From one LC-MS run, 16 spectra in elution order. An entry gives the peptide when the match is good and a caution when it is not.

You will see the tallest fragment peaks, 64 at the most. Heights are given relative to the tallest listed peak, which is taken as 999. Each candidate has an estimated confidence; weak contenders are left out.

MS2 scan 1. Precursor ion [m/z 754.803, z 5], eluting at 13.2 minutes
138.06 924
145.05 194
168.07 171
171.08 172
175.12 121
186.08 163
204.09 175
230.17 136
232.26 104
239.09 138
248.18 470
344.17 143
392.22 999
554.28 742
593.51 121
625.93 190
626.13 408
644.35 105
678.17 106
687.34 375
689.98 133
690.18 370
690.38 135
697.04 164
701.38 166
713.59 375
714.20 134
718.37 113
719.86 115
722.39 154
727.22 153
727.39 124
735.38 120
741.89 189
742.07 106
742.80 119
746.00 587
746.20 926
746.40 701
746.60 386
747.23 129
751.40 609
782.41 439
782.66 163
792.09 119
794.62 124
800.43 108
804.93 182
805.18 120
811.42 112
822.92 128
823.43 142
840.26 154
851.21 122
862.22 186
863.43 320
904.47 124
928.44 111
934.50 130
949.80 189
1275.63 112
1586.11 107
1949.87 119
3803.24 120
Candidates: no confident match

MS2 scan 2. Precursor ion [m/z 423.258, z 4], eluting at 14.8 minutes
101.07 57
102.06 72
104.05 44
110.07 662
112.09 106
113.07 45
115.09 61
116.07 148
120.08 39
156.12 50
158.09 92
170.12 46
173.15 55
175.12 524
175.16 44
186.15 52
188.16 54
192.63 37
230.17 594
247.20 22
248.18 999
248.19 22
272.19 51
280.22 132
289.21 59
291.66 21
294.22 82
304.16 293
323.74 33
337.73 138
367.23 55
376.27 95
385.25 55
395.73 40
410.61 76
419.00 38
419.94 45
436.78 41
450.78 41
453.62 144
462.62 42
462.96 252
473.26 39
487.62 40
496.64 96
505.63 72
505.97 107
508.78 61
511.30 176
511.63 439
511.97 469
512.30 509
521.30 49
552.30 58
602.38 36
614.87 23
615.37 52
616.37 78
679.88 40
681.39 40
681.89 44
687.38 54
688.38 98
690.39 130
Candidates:
1. [+229.1629]-K[+229.1629]SPEK[+229.1629]EER (prob. 75%)
2. anything else (prob. 25%)
Peak annotations:
102.06: imm E
112.09: imm R-NH3
158.09: y1-NH3
175.12: y1
230.17: cleaved tag
294.22: b1++
304.16: y2
337.73: b2++
395.73: y4++
419.00: p-NH3++++
419.94: b5+++
450.78: b4++
462.96: b6+++
505.97: b7+++
508.78: y6++
552.30: y7++

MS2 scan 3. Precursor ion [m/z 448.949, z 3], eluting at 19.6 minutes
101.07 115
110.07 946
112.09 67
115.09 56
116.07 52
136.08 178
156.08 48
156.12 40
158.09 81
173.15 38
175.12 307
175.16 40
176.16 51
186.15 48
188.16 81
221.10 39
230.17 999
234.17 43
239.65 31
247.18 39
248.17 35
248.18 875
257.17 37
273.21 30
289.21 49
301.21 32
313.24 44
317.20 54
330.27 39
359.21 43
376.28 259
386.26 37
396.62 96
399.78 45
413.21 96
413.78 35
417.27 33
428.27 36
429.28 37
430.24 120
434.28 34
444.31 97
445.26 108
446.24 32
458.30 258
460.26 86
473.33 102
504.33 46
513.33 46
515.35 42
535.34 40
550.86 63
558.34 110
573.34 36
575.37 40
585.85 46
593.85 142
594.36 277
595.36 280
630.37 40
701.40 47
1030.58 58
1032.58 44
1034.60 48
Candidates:
1. [+229.1629]-SQLK[+229.1629]PGTR (prob. 85%)
2. anything else (prob. 15%)
Peak annotations:
101.07: imm Q
112.09: imm R-NH3
158.09: y1-NH3
175.12: y1
230.17: cleaved tag
289.21: a1
317.20: b1
413.21: y4-NH3
417.27: a2
430.24: y4
445.26: b2
458.30: b4++
535.34: b6++
558.34: b3

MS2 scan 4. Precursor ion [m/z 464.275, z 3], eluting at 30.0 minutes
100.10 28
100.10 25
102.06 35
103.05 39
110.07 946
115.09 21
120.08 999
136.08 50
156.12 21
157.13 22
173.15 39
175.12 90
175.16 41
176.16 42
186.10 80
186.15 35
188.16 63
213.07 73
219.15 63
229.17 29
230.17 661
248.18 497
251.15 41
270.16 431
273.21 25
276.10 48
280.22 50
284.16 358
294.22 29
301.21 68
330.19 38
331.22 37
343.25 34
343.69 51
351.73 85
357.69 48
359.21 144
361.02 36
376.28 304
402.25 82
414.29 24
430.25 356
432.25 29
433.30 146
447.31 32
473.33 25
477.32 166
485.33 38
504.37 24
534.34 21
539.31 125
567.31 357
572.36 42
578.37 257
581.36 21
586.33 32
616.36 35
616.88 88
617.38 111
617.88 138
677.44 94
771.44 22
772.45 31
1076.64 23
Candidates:
1. [+229.1629]-EAHFVTTK[+229.1629] (prob. 95%)
Peak annotations:
102.06: imm E
110.07: imm H
120.08: imm F
230.17: cleaved tag
284.16: b3++
331.22: a1
357.69: b4++
359.21: b1
376.28: y1
402.25: a2
430.25: b2
477.32: y2
539.31: a3
567.31: b3
578.37: y3
677.44: y4

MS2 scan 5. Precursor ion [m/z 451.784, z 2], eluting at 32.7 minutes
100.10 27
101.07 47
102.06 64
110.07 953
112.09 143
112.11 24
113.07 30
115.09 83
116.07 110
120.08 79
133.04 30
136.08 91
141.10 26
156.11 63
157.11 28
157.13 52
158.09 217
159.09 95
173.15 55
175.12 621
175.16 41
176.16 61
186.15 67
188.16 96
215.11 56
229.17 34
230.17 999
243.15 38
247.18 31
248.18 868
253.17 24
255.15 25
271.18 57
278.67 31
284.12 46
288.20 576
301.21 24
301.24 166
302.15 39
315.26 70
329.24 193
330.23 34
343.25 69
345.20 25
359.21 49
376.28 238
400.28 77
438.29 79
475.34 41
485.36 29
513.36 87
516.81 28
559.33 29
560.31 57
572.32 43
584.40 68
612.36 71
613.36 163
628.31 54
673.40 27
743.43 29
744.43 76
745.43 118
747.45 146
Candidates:
1. [+229.1629]-LGIASGR (prob. 45%)
2. anything else (prob. 55%)
Peak annotations:
112.09: imm R-NH3
157.11: y1-H2O
158.09: y1-NH3
175.12: y1
215.11: y2-NH3
230.17: cleaved tag
302.15: y3-NH3
315.26: a1
343.25: b1
400.28: b2
485.36: a3
513.36: b3
560.31: y6
584.40: b4

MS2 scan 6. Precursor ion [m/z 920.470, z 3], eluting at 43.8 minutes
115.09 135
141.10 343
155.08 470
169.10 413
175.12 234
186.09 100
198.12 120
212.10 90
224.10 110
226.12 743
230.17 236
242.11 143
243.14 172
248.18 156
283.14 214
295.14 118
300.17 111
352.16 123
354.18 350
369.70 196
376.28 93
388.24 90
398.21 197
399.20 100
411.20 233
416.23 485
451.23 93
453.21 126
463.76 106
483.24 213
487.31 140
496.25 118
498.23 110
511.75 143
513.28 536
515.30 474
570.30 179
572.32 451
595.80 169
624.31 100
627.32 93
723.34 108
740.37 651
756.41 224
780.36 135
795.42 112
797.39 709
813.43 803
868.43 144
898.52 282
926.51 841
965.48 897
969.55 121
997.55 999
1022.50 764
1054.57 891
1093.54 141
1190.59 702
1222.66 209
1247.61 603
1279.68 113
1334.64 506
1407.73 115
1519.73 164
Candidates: unknown

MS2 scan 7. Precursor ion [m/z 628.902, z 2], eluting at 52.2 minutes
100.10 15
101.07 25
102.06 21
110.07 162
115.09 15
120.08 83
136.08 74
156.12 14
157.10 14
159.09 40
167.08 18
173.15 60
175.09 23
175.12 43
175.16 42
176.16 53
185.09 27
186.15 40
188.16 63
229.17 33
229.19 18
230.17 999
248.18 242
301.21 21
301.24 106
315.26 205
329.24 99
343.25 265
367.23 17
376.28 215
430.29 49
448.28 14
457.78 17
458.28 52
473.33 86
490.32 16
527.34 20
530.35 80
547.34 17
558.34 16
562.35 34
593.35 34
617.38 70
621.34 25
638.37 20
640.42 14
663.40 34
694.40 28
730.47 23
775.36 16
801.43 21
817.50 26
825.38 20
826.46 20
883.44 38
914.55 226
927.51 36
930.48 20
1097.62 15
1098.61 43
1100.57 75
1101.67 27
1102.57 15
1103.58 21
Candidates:
1. [+229.1629]-LPSLSGPK[+229.1629] (prob. 98%)
Peak annotations:
230.17: cleaved tag
315.26: a1
343.25: b1
376.28: y1
457.78: y7++
473.33: y2
527.34: b3
530.35: y3
617.38: y4
640.42: b4
730.47: y5
817.50: y6
914.55: y7

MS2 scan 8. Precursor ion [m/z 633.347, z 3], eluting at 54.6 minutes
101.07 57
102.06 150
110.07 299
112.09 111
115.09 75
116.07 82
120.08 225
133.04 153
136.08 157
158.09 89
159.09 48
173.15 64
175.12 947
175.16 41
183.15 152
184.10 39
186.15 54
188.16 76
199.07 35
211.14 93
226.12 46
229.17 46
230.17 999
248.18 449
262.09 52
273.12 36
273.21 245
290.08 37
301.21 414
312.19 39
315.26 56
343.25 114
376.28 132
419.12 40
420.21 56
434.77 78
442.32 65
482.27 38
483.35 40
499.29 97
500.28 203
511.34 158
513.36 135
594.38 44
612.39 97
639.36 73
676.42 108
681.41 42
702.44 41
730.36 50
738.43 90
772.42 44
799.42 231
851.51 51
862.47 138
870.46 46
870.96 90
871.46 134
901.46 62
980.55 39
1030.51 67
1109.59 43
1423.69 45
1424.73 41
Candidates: none found

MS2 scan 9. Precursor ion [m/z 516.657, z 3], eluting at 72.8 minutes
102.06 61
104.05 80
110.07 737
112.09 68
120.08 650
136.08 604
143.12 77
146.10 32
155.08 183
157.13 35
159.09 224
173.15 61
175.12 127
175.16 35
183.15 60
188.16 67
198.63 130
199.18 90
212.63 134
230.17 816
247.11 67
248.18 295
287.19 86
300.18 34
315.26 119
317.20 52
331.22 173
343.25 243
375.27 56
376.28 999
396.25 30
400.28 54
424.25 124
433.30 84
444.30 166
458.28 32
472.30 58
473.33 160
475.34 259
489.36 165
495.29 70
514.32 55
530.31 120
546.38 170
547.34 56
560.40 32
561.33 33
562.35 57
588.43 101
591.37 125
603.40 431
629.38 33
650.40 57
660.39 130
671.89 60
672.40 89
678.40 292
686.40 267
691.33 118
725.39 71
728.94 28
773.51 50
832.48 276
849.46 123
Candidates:
1. [+229.1629]-ITFSPGLGGLK[+229.1629] (prob. 99%)
Peak annotations:
120.08: imm F
230.17: cleaved tag
315.26: a1
343.25: b1
376.28: y1
444.30: b2
489.36: y2
546.38: y3
591.37: b3
603.40: y4
650.40: a4
660.39: b4-H2O
678.40: b4
773.51: y6
832.48: b6

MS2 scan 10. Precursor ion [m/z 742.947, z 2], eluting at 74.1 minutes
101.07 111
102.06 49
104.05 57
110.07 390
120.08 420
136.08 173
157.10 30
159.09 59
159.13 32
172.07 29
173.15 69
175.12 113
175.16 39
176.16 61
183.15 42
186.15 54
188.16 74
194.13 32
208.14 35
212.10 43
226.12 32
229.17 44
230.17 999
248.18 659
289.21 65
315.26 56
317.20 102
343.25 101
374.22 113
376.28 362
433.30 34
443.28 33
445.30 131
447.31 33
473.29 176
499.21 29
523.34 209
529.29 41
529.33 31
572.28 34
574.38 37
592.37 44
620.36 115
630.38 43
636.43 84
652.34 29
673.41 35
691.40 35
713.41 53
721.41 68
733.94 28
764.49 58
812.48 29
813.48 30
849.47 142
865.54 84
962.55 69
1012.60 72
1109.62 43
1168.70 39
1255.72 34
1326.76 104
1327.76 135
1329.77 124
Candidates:
1. [+229.1629]-YLNTQFIK[+229.1629] (prob. 25%)
2. anything else (prob. 75%)
Peak annotations:
101.07: imm Q
120.08: imm F
136.08: imm Y
230.17: cleaved tag
376.28: y1
592.37: a3
620.36: b3
636.43: y3
721.41: b4
733.94: p-H2O++
764.49: y4
849.47: b5
865.54: y5
962.55: y6-NH3
1109.62: b7

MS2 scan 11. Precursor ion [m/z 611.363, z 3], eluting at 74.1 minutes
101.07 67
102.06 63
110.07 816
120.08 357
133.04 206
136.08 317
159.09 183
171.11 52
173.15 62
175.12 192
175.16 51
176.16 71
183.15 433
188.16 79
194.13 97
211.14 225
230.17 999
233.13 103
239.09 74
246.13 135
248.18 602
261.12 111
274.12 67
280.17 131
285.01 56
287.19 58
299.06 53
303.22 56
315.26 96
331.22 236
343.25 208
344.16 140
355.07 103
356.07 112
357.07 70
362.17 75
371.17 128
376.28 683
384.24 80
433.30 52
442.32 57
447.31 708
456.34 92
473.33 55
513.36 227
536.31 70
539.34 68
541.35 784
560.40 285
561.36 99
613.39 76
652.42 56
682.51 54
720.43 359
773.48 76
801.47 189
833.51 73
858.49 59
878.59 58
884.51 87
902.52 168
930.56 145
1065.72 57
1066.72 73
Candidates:
1. [+229.1629]-TPIPYTPLC[+57.0215]LAK[+229.1629] (prob. 99%)
Peak annotations:
133.04: imm C(cam)
136.08: imm Y
230.17: cleaved tag
303.22: a1
331.22: b1
344.16: PYT-H2O internal
362.17: PYT internal
371.17: PLC[+57.0215] internal
376.28: y1
447.31: y2
513.36: a3
541.35: b3
560.40: y3
720.43: y4
773.48: a5
801.47: b5
833.51: y5
884.51: b6-H2O
902.52: b6
930.56: y6

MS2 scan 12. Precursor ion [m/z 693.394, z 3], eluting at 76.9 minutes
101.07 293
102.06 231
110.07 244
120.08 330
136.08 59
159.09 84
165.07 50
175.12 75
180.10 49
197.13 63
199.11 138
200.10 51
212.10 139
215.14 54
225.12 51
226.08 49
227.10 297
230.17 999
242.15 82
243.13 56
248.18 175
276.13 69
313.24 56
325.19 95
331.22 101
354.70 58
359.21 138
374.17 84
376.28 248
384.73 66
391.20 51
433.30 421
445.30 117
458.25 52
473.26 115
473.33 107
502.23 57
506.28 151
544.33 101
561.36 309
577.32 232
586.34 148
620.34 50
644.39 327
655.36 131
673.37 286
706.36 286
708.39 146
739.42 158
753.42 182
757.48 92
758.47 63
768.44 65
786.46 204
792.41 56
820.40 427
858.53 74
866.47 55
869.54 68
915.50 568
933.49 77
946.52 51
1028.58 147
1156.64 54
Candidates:
1. [+229.1629]-NELSIELQTLM[+15.9949]QGK[+229.1629] (prob. 98%)
Peak annotations:
101.07: imm Q
102.06: imm E
230.17: cleaved tag
354.70: y4++
376.28: y1
433.30: y2
473.26: b2
544.33: y3-NH3
561.36: y3
586.34: b3
644.39: y4-CH4SO
655.36: b4-H2O
673.37: b4
708.39: y4
757.48: y5-CH4SO
758.47: a5
768.44: b5-H2O
786.46: b5
858.53: y6-CH4SO
915.50: b6
1028.58: b7
1156.64: b8

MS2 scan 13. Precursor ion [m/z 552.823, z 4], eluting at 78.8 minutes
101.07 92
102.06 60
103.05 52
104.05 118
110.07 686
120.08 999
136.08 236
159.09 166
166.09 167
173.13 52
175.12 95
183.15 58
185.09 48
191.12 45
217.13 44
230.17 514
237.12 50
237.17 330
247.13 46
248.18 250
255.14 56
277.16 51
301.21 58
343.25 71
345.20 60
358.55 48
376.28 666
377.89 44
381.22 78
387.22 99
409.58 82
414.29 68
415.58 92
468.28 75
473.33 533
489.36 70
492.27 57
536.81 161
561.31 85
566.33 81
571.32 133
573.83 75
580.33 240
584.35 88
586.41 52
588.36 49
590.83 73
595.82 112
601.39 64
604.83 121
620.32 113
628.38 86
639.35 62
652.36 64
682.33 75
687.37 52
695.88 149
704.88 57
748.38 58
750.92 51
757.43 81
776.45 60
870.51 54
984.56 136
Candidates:
1. [+229.1629]-AIVDELNHSISLVDPK[+229.1629] (prob. 99%)
Peak annotations:
102.06: imm E
110.07: imm H
230.17: cleaved tag
237.17: y2++
301.21: b1
376.28: y1
414.29: b2
473.33: y2
561.31: b8++
571.32: y3-NH3
588.36: y3
595.82: b9-H2O++
604.83: b9++
628.38: b4
652.36: b10-H2O++
695.88: b11-H2O++
704.88: b11++
757.43: b5
870.51: b6
984.56: b7

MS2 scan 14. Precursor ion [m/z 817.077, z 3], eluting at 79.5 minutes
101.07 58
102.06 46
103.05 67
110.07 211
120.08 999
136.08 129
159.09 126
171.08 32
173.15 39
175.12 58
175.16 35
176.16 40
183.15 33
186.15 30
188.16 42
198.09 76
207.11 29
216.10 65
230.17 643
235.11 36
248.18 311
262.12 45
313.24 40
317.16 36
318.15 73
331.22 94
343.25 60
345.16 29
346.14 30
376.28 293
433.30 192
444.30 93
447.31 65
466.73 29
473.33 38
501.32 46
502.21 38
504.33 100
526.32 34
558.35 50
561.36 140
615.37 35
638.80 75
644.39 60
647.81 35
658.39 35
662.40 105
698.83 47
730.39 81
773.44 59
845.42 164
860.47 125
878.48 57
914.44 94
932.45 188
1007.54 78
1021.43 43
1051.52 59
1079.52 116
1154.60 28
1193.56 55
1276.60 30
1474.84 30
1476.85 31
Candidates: unknown

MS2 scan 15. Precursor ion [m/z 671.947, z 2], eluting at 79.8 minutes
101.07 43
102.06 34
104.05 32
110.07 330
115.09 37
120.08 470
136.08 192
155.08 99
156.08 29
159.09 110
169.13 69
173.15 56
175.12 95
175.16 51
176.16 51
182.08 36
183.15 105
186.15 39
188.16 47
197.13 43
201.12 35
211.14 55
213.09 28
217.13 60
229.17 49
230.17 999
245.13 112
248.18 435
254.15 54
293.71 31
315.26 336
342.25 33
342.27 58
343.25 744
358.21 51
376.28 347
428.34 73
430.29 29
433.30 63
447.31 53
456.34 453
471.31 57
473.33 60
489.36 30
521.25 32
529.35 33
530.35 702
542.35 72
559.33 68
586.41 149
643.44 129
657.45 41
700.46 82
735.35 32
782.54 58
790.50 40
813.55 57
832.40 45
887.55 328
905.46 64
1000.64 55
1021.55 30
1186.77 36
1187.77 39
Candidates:
1. [+229.1629]-IIPFLPGK[+229.1629] (prob. 95%)
Peak annotations:
120.08: imm F
155.08: PG internal
183.15: IP-CO internal
211.14: IP internal
217.13: PF-CO internal
230.17: cleaved tag
245.13: PF internal
315.26: a1
343.25: b1
358.21: IPF internal
376.28: y1
428.34: a2
433.30: y2
456.34: b2
530.35: y3
643.44: y4
700.46: b4
790.50: y5
813.55: b5
887.55: y6
1000.64: y7

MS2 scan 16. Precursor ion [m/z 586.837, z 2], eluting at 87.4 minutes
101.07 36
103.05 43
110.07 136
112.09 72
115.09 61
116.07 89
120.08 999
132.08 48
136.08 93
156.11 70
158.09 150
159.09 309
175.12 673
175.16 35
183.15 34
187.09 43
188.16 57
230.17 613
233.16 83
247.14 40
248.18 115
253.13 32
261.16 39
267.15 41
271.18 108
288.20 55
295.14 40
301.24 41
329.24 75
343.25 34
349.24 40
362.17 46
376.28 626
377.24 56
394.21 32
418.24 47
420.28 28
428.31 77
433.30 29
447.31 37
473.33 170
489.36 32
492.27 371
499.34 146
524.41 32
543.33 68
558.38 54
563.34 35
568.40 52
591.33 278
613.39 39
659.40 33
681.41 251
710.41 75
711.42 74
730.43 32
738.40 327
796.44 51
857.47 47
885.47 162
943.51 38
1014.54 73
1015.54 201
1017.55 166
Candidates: unknown

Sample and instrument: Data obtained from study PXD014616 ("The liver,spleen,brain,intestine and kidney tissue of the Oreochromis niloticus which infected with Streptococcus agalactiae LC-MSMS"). The sample derives from Oreochromis niloticus niloticus. Tissue lysis in urea/SDS, reduction, alkylation, trypsin digestion, TMT labelling, pooling, high-pH reversed-phase fractionation, then nanoLC C18 with Q Exactive MS/MS (m/z 350-1300). Conditions of this sample: fraction: 10. The proteins underwent trypsin digestion. The mass spectrometer used was Q Exactive, with HCD as the fragmentation method.